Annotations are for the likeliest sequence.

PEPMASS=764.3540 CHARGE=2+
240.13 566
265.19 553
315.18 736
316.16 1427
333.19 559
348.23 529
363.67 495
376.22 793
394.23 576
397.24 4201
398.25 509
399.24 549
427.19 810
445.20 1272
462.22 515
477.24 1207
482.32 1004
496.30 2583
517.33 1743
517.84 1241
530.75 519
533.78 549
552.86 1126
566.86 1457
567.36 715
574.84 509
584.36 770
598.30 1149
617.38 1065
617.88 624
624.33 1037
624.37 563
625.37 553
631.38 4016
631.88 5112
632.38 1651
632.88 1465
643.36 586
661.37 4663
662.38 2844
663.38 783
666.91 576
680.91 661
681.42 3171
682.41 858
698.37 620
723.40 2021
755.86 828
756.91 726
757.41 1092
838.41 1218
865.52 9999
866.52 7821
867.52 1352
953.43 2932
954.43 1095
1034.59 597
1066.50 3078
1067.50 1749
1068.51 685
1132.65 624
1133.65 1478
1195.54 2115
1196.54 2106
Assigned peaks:
- y(2)+, 333.19
- y(3)+, 462.22
- b(5)+, 624.33
- b(6)+, 723.40
- b(7)+, 838.41
- b(8)+, 953.43
- b(9)+, 1066.50
- b(9)++, 533.78
- b(10)+, 1195.54
- b(10)++, 598.30
- y(2)-H2O+, 315.18
- y(2)-NH3+, 316.16
- y(3)-NH3+, 445.20
- b(4)-H2O+, 477.24
- b(8)+ isotope, 954.43
- b(9)+ isotope, 1067.50
Best candidate: (-17.03)-QLNREVDDLEQW
Certainty: high
Modified residues: cyclisation to pyroglutamate on the N-terminus
Share of listed intensity explained: 22%
Backbone bonds with an ion: 6 of 11
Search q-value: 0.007
Protein: Spectrin beta chain, non-erythrocytic 1 (SPTBN1, Q01082)
Observed mass: 1526.693 Da
Order not shown by the fragments: Q1-E5, Q11-W12

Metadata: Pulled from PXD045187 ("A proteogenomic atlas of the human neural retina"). The biological source of the sample is Homo sapiens. Conditions of this sample: material: neural retina; clinical group: healthy (no visual impairment). Protease for the digest: chymotrypsin. Note that the instrument was timsTOF Pro 2. Low-resolution MS/MS; allow 0.5 m/z on fragment masses.